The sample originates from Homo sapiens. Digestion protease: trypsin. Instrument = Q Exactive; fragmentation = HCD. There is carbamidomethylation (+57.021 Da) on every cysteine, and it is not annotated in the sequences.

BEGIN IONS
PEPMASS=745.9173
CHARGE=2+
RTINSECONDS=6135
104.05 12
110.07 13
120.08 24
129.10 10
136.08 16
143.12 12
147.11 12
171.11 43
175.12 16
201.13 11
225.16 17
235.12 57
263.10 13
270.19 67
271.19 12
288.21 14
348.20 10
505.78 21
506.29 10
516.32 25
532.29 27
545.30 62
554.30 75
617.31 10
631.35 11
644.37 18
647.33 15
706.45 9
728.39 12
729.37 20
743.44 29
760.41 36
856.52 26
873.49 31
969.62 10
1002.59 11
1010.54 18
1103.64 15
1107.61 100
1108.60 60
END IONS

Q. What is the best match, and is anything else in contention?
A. DFTGTLIVVPDVSK, probability 0.99

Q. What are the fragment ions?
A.
m/z 147.11: y1
m/z 545.30: y5
m/z 644.37: y6
m/z 743.44: y7
m/z 856.52: y8
m/z 969.62: y9
m/z 263.10: b2
m/z 129.10: y1-H2O
m/z 120.08: Imm-F

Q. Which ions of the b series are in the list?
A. b2.

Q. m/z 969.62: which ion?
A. m/z 969.62 corresponds to y9, i.e. the last 9 residues (LIVVPDVSK), charge 1+.

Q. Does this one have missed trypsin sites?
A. Missed sites: 0.

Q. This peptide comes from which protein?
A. DNA replication licensing factor MCM6 (MCM6, Q14566), residues 243 to 256.